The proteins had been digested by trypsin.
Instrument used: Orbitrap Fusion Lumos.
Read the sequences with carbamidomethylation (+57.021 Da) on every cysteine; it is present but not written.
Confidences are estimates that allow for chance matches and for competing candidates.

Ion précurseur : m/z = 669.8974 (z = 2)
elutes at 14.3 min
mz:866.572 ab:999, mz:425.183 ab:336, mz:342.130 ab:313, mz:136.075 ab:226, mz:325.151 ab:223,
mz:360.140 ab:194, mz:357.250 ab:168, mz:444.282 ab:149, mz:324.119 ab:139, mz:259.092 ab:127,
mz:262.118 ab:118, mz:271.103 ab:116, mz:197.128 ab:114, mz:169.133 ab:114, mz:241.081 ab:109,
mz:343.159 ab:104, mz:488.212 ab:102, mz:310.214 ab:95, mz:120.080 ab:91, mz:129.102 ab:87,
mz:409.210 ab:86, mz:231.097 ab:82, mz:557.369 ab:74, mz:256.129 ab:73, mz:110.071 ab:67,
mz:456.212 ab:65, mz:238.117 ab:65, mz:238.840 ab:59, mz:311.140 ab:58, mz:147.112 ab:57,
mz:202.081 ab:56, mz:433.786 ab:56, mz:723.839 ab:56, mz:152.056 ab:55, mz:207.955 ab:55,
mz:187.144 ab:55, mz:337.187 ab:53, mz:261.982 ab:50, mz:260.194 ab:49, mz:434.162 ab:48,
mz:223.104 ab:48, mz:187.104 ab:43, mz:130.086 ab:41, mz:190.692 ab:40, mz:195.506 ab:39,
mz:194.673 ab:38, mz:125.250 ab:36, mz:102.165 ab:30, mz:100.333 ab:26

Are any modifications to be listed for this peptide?
No, none.

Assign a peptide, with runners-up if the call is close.
EETIPVIISPLK
Match probability: 99%

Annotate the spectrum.
147.112: y1 +K
260.194: y2 +L
357.250: y3 +P
444.282: y4 +S
557.369: y5 +I
866.572: y8 +PVI
433.786: y8²⁺
259.092: b2 +EE
360.140: b3 +T
129.102: y1-H2O
130.086: y1-NH3
241.081: b2-H2O
342.130: b3-H2O
231.097: a2
169.133: internal PV-CO
197.128: internal PV
310.214: internal IPV

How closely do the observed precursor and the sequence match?
The deviation from the calculated m/z of 669.8976 is -0.3 ppm.

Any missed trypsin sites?
Zero missed sites.

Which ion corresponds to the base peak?
m/z 866.572 is y8: the last 8 residues (PVIISPLK), charge 1+.

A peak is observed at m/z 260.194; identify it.
At m/z 260.194 the ion is y2, which denotes the last 2 residues (LK), charge 1+.